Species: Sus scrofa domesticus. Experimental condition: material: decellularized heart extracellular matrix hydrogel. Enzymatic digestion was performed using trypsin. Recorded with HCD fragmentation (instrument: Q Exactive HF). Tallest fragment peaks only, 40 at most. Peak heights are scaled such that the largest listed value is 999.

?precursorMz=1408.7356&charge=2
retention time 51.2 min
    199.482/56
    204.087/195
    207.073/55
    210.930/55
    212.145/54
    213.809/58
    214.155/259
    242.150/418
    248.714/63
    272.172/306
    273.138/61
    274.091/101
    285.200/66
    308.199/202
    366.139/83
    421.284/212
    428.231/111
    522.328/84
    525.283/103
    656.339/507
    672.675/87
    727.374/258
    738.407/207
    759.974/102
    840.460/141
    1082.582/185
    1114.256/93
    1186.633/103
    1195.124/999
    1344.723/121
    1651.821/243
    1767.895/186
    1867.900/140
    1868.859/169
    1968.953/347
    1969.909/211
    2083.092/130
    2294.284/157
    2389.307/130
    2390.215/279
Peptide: [Carbamidomethyl]-LAWPPLLTTDSGYYVLELAPSAEPR [65%]
Precursor neutral mass: 2815.457 Da
Fragment annotation:
a2 214.155
b2 242.150
y2 272.172
internal PPL 308.199
internal PPLL 421.284
b3 428.231
internal PPLLT 522.328
b4 525.283
y6 656.339
y7 727.374
y8 840.460
y10 1082.582
y22^2 1195.124
y12 1344.723
y15 1651.821
y17 1867.900
y18 1968.953